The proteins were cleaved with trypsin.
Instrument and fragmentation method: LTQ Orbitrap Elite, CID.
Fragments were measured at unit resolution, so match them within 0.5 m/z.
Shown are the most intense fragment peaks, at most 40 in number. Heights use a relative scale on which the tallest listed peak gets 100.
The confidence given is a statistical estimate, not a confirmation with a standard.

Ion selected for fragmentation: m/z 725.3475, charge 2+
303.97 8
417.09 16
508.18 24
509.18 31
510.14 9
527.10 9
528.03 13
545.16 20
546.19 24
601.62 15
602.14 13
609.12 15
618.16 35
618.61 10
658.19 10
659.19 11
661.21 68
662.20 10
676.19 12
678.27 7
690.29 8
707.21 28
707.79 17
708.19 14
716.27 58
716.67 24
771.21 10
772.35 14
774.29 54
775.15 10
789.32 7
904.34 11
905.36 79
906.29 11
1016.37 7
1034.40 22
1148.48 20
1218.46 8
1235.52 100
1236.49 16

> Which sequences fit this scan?
TLSNEMLDELER - firm

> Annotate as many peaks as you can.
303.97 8 y2
417.09 16 y3
508.18 24 none
509.18 31 none
510.14 9 none
527.10 9 b5-H2O
528.03 13 none
545.16 20 b5
546.19 24 y4
601.62 15 none
602.14 13 none
609.12 15 none
618.16 35 y10++
618.61 10 none
658.19 10 b6-H2O
659.19 11 b6-NH3
661.21 68 y5
662.20 10 y5 isotope
676.19 12 b6
678.27 7 none
690.29 8 none
707.21 28 none
707.79 17 none
708.19 14 none
716.27 58 p-H2O++
716.67 24 none
771.21 10 b7-H2O
772.35 14 b7-NH3
774.29 54 y6
775.15 10 y6 isotope
789.32 7 b7
904.34 11 b8
905.36 79 y7
906.29 11 y7 isotope
1016.37 7 none
1034.40 22 y8
1148.48 20 y9
1218.46 8 y10-NH3
1235.52 100 y10
1236.49 16 y10 isotope

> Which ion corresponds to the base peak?
m/z: 1235.52 | Ion: y10 | Description: the last 10 residues (SNEMLDELER), charge 1+